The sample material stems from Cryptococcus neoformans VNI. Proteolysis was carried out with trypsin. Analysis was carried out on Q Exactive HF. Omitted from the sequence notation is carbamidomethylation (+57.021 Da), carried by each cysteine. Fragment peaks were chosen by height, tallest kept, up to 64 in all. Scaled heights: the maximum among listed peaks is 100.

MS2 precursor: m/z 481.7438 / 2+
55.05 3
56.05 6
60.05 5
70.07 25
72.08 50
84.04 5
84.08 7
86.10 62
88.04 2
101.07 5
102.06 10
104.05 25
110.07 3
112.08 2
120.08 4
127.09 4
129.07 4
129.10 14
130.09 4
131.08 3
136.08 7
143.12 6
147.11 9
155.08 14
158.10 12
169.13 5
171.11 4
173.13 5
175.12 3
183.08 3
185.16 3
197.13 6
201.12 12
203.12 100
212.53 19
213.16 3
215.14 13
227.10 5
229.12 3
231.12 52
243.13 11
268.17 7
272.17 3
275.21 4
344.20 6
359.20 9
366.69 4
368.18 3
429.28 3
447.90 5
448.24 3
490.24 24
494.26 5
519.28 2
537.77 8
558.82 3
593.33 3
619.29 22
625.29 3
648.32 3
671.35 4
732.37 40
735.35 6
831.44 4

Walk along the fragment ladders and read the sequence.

A neutral mass of 961.473 Da follows from the precursor at m/z 481.7438 with charge 2+.

y ladder, read from the C-terminal end, beginning with water plus a proton (19.018):
y1 175.12: +156.10 = R
y2 272.17: +97.05 = P
y3 359.20: +87.03 = S
y4 490.24: +131.04 = M
y5 619.29: +129.05 = E
y6 732.37: +113.08 = L/I
y7 831.44: +99.07 = V
Subtract the last y ion from the whole peptide (MH+): 131.04 = M

b ladder as read from the N-terminus, with a proton (1.007) as the base:
b2 231.12: +230.11 = a gap that could be M + V
b3 344.20: +113.08 = L/I

The assignment is MVLEMSPR, and calculation gives its mass as 961.473 Da. Caveat: nothing in these steps tells L from I.

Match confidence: 0.99
Matched peaks:
- 203.12: a(2)
- 86.10: immonium L/I
- 231.12: b(2)
- 72.08: immonium V
- 732.37: y(6)
- 104.05: immonium M
- 70.07: immonium P
- 490.24: y(4)
- 619.29: y(5)
- 215.14: int(LE-CO)
- 243.13: int(LE)
- 102.06: immonium E
- 359.20: y(3)
- 344.20: b(3)
- 84.04: immonium E-H2O
- 60.05: immonium S
- 831.44: y(7)
- 366.69: y(6)++
- 185.16: int(VL-CO)
- 272.17: y(2)
- 175.12: y(1)
- 213.16: int(VL)
Probable co-eluting peptide: VPGLPELSEDEKK (3+), giving y(1) 147.11, b(2) 197.13, y(2) 275.21, y(4) 519.28, b(6) 593.33, y(5) 648.32, y(6) 735.35